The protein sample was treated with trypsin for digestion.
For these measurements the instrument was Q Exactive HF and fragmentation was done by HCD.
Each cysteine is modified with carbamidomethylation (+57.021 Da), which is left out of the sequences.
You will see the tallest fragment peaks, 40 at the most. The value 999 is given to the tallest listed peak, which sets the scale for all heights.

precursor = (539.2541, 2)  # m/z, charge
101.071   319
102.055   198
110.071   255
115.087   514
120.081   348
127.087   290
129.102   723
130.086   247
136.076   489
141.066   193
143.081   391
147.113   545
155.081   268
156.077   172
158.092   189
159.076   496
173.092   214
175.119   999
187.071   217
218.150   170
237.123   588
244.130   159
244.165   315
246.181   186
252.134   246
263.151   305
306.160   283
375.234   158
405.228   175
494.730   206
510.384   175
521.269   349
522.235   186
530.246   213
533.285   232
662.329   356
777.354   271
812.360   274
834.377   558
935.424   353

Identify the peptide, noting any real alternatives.
AATGDEQVMR [very high, 99%]

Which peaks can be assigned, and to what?
101.071: immonium Q | 102.055: immonium E | 115.087: a2 | 143.081: b2 | 158.092: y1-NH3 | 175.119: y1 | 244.130: b3 | 306.160: y2 | 405.228: y3 | 494.730: y9-H2O++ | 530.246: prec-H2O++ | 533.285: y4 | 662.329: y5 | 777.354: y6 | 834.377: y7 | 935.424: y8

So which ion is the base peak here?
The peak at m/z 175.119 comes from y1, that is, the last residue (R), charge 1+.

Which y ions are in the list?
y1, y2, y3, y4, y5, y6, y7 and y8.